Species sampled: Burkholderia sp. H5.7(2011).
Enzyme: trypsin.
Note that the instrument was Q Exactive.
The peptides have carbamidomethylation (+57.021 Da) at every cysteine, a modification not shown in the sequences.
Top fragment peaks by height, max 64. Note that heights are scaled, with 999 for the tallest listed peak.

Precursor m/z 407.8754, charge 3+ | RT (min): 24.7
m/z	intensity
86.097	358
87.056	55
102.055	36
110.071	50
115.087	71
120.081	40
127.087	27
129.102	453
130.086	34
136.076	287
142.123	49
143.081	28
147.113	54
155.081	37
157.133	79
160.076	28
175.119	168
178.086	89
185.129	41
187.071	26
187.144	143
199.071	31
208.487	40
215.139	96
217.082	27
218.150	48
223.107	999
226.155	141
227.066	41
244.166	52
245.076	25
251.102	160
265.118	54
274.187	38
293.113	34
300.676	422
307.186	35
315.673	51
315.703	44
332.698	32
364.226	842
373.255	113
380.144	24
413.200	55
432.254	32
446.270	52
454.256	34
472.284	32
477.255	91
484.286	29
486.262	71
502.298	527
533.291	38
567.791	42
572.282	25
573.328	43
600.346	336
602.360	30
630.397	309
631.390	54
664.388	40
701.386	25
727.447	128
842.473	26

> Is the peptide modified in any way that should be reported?
No reportable modification.

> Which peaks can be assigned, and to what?
ion	m/z
imm(E)	102.055
imm(Y)	136.076
y1	175.119
int. ED-CO	217.082
a2	223.107
int. PK	226.155
int. ED-H2O	227.066
int. ED	245.076
b2	251.102
int. YE-CO	265.118
y2	274.187
int. YE	293.113
y5-NH3 2+	307.186
y5 2+	315.703
y6 2+	364.226
y3	373.255
b3	380.144
y8-H2O 2+	477.255
y4-H2O	484.286
y8 2+	486.262
y4	502.298
y9 2+	567.791
y5	630.397
y6	727.447
y7	842.473

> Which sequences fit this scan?
SYEDPKEVVR
Certainty: confident, 99%

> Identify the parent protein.
Trigger factor (tig, A0AAE8T1F5, Burkholderia cepacia), residues 391 to 400; it is shared, with other genes numbering 1.

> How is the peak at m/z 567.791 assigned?
m/z 567.791 = y9 2+; the last 9 residues (YEDPKEVVR), charge 2+.